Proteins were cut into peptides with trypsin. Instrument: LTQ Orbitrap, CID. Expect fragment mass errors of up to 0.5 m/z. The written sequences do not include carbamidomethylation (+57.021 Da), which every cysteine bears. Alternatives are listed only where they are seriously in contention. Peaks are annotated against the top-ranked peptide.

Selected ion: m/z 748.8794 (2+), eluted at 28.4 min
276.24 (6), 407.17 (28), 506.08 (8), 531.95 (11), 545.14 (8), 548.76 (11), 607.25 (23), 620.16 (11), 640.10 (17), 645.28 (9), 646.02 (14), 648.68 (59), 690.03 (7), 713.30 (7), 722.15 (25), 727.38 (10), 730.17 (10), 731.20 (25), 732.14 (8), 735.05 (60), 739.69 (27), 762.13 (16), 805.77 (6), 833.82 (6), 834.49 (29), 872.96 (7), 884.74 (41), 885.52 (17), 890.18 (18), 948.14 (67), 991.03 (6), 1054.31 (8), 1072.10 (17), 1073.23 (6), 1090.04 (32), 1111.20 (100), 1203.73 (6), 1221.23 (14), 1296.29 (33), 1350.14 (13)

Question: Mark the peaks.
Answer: y3 = 407.17, y4 = 506.08, b5-NH3 = 531.95, y5 = 607.25, y10++ = 620.16, b6-NH3 = 646.02, y11++ = 648.68, y6 = 735.05, prec-H2O++ = 739.69, b7 = 762.13, b8-NH3 = 872.96, b8 = 890.18, y8 = 948.14, b9 = 991.03, b10-H2O = 1072.10, y9 = 1111.20, b11 = 1221.23, y11 = 1296.29, b12 = 1350.14

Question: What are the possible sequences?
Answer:
- SLGQYNVQTVMEK - 0.99